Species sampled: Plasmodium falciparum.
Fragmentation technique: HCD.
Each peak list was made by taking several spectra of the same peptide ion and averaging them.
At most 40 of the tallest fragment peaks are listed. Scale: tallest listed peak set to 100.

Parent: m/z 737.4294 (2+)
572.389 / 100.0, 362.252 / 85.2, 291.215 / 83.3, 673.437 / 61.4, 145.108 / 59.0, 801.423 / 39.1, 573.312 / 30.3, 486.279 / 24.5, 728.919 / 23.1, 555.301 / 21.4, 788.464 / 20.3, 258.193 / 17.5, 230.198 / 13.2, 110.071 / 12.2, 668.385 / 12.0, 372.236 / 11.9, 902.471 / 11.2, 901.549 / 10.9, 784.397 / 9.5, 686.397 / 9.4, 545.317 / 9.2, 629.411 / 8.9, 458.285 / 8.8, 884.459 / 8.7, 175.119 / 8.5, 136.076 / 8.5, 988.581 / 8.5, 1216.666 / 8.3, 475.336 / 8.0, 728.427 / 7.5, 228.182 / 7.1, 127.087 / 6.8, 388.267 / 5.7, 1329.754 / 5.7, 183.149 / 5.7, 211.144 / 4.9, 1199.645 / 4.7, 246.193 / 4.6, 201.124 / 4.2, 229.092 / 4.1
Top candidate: [+144.1021]-INNSLDTPIAK[+144.1021] (confidence 0.99)
Modifications: an iTRAQ 4-plex tag on the N-terminus and an iTRAQ 4-plex tag on K11; Share of listed intensity explained: 91%; Cleavages seen: 10 of 10
Matched peaks:
intact tag 145.108
internal PI-CO 183.149
internal SL 201.124
internal PI 211.144
internal NN 229.092
a1 230.198
b1 258.193
y1 291.215
y2 362.252
b2 372.236
a3 458.285
y3 475.336
b3 486.279
a4 545.317
b4-H2O 555.301
y4 572.389
b4 573.312
b5-H2O 668.385
y5 673.437
b5 686.397
precursor-H2O(2+) 728.427
precursor-NH3(2+) 728.919
b6-NH3 784.397
y6 788.464
b6 801.423
b7-H2O 884.459
y7 901.549
b7 902.471
y8 988.581
y10-NH3 1199.645
y10 1216.666